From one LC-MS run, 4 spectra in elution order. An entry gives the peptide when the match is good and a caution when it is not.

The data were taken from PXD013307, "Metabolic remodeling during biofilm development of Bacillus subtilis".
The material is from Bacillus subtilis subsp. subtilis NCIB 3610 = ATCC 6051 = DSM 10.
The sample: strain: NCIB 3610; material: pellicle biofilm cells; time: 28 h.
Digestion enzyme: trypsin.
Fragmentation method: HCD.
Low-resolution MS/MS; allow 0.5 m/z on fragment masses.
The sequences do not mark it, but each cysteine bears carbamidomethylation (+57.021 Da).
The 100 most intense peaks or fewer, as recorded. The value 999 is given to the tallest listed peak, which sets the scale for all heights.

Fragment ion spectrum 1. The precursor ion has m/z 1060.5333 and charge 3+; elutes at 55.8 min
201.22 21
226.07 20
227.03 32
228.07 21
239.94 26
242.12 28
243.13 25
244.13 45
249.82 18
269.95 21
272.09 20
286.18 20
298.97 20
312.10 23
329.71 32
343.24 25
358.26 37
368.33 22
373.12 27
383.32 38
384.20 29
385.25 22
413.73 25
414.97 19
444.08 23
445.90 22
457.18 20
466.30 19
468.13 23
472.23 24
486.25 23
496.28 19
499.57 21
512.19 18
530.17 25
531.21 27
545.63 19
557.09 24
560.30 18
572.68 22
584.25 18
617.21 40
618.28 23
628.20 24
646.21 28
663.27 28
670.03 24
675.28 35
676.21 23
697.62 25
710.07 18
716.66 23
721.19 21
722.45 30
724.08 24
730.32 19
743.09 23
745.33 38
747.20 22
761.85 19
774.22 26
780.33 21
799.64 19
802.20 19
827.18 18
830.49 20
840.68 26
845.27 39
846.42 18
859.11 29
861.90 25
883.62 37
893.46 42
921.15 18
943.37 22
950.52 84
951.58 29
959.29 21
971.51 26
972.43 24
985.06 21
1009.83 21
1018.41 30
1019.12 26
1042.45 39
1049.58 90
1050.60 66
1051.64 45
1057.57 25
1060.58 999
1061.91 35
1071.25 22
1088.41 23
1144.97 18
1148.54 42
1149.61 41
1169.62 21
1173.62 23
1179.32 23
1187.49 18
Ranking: unknown

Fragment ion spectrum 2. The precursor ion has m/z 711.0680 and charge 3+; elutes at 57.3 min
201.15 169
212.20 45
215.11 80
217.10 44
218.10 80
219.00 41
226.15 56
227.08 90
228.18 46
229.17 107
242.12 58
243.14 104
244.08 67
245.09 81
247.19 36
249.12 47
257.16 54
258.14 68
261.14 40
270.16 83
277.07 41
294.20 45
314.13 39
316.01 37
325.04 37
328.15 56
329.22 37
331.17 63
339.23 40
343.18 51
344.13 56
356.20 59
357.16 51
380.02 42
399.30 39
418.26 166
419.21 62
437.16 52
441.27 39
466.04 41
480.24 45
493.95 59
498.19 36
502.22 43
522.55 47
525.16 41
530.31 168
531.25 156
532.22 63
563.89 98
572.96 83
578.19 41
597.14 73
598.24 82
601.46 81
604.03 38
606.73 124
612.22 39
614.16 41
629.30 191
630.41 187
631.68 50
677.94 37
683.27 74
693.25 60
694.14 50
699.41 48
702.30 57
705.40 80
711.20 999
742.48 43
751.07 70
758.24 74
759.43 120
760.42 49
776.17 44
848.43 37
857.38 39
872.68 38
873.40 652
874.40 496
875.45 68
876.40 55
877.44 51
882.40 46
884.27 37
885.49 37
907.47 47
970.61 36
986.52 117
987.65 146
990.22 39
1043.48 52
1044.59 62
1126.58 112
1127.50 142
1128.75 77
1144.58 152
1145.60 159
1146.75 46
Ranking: {"RIPYVEDIGTINEVISLAK at M+1": "very likely"}
Mods: none | Formula: C96H160N24O30 | Order not fixed by the main ion series: V5-G9, T10-N12, V14-I15, A18-K19
Annotation: [(218.10, "y2"), (242.12, "a2"), (270.16, "b2"), (314.13, "y3-NH3"), (331.17, "y3"), (339.23, "a3"), (418.26, "y4"), (419.21, "y4 isotope"), (530.31, "b4"), (563.89, "b10-H2O++ or y11-H2O++"), (572.96, "y11++ or b10++"), (630.41, "y6"), (751.07, "b13++"), (759.43, "y7"), (760.42, "y7 isotope"), (873.40, "b7 or y8"), (882.40, "y16++"), (986.52, "b8 or y9"), (987.65, "y18++"), (1043.48, "b9"), (1126.58, "b10-H2O or y11-H2O"), (1127.50, "b10-NH3 or y11-NH3"), (1144.58, "y11 or b10")]

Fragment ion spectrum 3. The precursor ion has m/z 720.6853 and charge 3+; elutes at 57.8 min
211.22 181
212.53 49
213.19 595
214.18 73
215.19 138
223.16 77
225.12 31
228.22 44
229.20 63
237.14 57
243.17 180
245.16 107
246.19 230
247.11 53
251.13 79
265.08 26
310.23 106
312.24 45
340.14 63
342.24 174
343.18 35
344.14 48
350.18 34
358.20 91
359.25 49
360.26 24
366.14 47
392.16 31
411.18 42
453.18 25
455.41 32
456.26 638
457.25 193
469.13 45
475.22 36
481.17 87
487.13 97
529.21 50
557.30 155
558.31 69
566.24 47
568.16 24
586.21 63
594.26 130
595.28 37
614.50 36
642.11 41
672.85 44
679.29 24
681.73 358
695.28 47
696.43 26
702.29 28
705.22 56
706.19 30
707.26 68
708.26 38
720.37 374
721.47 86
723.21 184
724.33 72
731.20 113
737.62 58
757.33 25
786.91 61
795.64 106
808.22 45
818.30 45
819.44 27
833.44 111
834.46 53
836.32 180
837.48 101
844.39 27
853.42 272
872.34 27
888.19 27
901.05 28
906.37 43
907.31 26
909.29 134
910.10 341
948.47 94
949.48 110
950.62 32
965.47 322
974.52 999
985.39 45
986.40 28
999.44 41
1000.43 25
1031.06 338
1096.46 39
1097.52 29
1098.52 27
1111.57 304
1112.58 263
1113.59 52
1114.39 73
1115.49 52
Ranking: unknown

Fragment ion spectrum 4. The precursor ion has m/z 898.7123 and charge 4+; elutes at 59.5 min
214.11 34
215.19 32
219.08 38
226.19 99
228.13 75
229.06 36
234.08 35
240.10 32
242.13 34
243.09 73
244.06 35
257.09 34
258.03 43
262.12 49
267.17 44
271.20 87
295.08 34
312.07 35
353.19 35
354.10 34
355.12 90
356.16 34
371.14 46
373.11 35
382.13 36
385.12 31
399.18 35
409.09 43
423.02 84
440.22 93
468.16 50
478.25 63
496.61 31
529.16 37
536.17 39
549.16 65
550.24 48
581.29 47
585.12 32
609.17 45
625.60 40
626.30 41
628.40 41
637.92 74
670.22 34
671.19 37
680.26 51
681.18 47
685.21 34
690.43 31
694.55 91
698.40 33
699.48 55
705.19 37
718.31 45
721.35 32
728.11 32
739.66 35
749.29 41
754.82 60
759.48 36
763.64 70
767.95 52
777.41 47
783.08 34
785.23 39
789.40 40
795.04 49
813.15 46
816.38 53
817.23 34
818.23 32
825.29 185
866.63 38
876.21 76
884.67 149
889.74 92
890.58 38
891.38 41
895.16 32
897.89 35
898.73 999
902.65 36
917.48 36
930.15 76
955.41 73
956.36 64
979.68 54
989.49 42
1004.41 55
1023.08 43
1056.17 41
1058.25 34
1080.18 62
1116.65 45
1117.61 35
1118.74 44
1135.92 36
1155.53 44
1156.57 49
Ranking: none found